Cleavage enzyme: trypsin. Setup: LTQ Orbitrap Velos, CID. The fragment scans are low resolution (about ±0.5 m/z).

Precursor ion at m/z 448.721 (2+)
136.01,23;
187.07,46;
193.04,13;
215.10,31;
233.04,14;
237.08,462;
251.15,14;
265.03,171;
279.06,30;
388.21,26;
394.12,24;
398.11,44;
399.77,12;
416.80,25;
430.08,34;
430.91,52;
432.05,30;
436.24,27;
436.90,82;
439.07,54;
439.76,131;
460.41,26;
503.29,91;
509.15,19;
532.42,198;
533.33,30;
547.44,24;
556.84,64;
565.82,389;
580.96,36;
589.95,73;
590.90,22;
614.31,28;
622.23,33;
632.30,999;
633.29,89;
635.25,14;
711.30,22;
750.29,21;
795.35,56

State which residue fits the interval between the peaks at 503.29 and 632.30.
The spacing of 129.01 matches glutamate (E), whose residue mass is 129.04.

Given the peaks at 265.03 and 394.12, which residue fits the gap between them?
Spacing 129.09 -> glutamate (E), residue mass 129.04.

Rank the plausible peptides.
TYEDIQK - 99%

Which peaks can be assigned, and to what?
388.21 [y3], 503.29 [y4], 632.30 [y5], 795.35 [y6], 265.03 [b2], 394.12 [b3], 509.15 [b4], 622.23 [b5], 750.29 [b6], 614.31 [y5-H2O], 237.08 [a2], 439.76 [precursor-H2O^2+], 136.01 [imm Y], 633.29 [y5 isotope]

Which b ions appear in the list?
b2, b3, b4, b5 and b6.

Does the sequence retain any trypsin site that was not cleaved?
No, none.

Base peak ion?
m/z 632.30 is assigned as y5, that is, the last 5 residues (EDIQK), charge 1+.

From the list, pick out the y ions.
y3, y4, y5 and y6.